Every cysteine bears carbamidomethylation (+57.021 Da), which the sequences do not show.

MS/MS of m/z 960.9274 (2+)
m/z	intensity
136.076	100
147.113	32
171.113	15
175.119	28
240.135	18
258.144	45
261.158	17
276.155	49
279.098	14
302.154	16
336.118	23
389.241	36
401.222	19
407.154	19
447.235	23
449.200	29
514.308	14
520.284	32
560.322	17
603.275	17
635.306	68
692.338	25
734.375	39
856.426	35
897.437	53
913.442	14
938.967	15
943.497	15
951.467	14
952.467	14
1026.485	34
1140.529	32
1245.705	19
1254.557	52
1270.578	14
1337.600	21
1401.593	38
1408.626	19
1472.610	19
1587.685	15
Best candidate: LGYDAM[+15.9949]NNEYVDMIEK, probability 0.90
Chemical formula: C82H125N19O30S2; Calculated monoisotopic mass: 1919.8281 Da; Precursor mass error: +6.3 ppm; Bond coverage: 14 of 15; From protein: Heat shock protein 60 (100114031, A0A7M7G1E7); Precursor neutral mass: 1919.840 Da; Order not shown by the fragments: L1-G2
Annotated peaks: Y immonium (136.076); y1 (147.113); b2 (171.113); y2-H2O (258.144); y2 (276.155); internal-YD (279.098); internal-GYD (336.118); y3 (389.241); internal-NEY (407.154); b4 (449.200); y4 (520.284); b6-CH4SO (603.275); y5 (635.306); y6 (734.375); y7 (897.437); y8 (1026.485); y9 (1140.529); y10 (1254.557); y11-CH4SO (1337.600); y11 (1401.593); y12 (1472.610); y13 (1587.685)

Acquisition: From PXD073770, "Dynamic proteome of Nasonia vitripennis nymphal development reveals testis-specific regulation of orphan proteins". Organism: Nasonia vitripennis. The protein sample was treated with trypsin for digestion. The mass spectrometer used for acquisition was Q Exactive HF.